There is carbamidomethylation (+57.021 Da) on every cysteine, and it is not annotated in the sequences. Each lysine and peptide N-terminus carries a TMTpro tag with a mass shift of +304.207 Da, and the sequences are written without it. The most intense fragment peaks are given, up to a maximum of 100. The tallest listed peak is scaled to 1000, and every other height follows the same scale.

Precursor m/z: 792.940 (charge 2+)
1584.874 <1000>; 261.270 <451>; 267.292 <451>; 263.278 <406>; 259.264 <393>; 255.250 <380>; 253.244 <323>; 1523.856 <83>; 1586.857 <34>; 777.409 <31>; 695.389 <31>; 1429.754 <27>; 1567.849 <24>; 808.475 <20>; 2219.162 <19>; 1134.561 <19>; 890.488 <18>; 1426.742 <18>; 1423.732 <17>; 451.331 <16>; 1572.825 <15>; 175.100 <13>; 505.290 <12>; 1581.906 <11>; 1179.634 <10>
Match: TNQELEDK
Certainty: good, 90%
Formula: C55[13C]14H115N13[15N]4O24
Monoisotopic mass: 1583.8652 Da
Backbone bonds with an ion: 4 of 7
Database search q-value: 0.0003
Neutral mass: 1583.865 Da
Residues whose order the peaks leave open: N2-E4, E6-D7
Annotated peaks: 695.389 (y3), 808.475 (y4), 1179.634 (y7), 777.409 (b4), 890.488 (b5), 1134.561 (b7), 1584.874 (p)

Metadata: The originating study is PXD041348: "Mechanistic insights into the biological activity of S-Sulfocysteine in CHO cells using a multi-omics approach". The sample analysed here came from Cricetulus griseus. Experimental condition: run type: fraction series; strain: CHO-K1 GS; material: cells; extract: tryptic peptides, high pH reversed-phase fraction; fraction: fraction 1. enzyme=trypsin. Measured on timsTOF Pro.